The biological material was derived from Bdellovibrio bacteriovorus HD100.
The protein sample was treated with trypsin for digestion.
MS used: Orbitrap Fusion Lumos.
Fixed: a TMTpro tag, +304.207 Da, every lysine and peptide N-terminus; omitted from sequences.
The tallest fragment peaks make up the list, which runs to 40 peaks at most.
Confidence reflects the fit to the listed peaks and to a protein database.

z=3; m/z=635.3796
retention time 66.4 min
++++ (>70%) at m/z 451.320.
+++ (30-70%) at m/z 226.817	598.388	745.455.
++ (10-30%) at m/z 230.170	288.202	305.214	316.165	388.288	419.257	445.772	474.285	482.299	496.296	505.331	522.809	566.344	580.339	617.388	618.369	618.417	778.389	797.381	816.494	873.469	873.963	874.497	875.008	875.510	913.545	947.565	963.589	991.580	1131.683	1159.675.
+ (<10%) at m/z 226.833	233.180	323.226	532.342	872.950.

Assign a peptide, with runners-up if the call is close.
RGIASTTPAFFK
ID confidence: 0.99

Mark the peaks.
- y1+, 451.32
- y2+, 598.39
- y3+, 745.46
- y4+, 816.49
- y5+, 913.55
- b6++, 445.77
- b7+, 991.58
- b7++, 496.30
- b9+, 1159.68
- b9++, 580.34
- a7+, 963.59
- a9+, 1131.68
- int. PAF, 316.17
- cleaved tag, 305.21

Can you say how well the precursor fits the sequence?
The theoretical m/z is 635.3798, which gives an error of -0.4 ppm.